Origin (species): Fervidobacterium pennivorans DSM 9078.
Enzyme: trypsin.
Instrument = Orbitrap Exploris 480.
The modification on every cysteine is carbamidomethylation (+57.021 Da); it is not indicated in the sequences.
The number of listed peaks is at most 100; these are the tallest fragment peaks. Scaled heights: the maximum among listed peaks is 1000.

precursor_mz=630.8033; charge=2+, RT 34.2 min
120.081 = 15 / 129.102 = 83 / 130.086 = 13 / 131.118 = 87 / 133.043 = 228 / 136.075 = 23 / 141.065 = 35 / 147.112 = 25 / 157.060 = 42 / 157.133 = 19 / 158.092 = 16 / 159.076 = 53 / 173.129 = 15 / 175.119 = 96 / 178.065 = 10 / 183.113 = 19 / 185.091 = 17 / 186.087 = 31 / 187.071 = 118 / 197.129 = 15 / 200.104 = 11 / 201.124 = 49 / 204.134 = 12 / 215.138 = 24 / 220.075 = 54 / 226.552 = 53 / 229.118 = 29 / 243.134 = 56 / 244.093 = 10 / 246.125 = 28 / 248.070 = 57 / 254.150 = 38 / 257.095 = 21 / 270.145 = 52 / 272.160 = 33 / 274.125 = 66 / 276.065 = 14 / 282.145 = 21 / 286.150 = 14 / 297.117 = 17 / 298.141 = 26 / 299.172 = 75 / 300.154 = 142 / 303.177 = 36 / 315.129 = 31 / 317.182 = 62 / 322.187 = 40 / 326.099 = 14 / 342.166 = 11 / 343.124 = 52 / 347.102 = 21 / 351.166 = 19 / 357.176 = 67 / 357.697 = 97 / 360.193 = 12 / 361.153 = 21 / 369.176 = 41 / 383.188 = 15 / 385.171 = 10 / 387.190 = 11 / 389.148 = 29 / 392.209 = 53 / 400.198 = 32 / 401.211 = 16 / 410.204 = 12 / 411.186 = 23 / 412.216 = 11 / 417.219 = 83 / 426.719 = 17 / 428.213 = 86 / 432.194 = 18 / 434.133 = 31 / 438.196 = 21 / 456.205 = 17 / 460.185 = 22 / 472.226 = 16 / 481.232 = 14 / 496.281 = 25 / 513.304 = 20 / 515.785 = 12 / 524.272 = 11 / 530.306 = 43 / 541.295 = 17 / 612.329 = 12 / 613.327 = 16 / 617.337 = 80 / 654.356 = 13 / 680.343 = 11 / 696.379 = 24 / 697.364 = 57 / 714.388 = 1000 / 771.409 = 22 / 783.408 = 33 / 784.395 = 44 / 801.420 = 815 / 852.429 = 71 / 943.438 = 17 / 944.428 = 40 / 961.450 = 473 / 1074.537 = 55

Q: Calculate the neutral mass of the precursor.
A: 1259.592 Da, i.e. (m/z − 1.00728) × 2.

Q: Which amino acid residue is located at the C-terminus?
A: Residue: arginine (R).

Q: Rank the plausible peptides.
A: ADLCSPSLNQR - 0.99

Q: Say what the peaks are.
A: 133.043 (C(cam) immonium), 158.092 (y1-NH3), 159.076 (a2), 173.129 (int(SL-CO)), 175.119 (y1), 183.113 (int(SL-H2O)), 185.091 (int(SP)), 187.071 (b2), 201.124 (int(SL)), 220.075 (int(CS-CO)), 229.118 (int(DL)), 248.070 (int(CS)), 272.160 (a3), 282.145 (b3-H2O), 286.150 (y2-NH3), 300.154 (b3), 303.177 (y2), 357.697 (y6++), 361.153 (int(LCS)), 389.148 (int(DLC)), 392.209 (y7-H2O++), 401.211 (y7++), 412.216 (int(PSLN)), 417.219 (y3), 432.194 (a4), 460.185 (b4), 472.226 (y8-H2O++), 481.232 (y8++), 530.306 (y4), 617.337 (y5), 696.379 (y6-H2O), 697.364 (y6-NH3), 714.388 (y6), 783.408 (y7-H2O), 784.395 (y7-NH3), 801.420 (y7), 943.438 (y8-H2O), 944.428 (y8-NH3), 961.450 (y8), 1074.537 (y9)

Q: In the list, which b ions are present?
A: b2, b3 and b4.

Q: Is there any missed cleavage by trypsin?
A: Zero missed sites.